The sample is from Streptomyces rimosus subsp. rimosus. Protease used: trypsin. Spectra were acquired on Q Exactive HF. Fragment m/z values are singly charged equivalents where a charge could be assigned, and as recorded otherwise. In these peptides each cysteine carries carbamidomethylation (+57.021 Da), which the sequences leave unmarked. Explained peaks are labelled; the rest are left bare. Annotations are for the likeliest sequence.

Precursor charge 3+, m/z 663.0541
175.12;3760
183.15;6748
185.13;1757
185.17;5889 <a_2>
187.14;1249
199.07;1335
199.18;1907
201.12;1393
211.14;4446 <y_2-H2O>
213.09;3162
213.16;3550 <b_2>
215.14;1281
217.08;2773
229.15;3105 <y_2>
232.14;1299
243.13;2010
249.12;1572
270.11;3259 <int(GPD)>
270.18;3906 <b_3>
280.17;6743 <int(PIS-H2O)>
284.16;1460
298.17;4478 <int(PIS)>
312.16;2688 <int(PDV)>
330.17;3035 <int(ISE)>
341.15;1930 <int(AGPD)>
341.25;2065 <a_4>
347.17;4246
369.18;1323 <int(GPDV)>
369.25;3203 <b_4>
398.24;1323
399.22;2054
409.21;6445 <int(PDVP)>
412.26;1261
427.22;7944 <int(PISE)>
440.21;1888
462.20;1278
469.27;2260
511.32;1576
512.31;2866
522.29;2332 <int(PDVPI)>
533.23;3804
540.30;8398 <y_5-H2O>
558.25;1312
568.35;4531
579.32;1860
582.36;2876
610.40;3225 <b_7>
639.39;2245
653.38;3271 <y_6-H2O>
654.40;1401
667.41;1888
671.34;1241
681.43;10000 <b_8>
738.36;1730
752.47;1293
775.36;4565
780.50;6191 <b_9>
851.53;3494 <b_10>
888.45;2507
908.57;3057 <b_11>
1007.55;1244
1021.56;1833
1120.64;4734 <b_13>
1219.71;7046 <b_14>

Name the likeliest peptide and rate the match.
LVGVLGAAVAGPDVPISELLP (0.99)

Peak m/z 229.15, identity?
The signal at m/z 229.15 is annotated y_2: the last 2 residues (LP), charge 1+.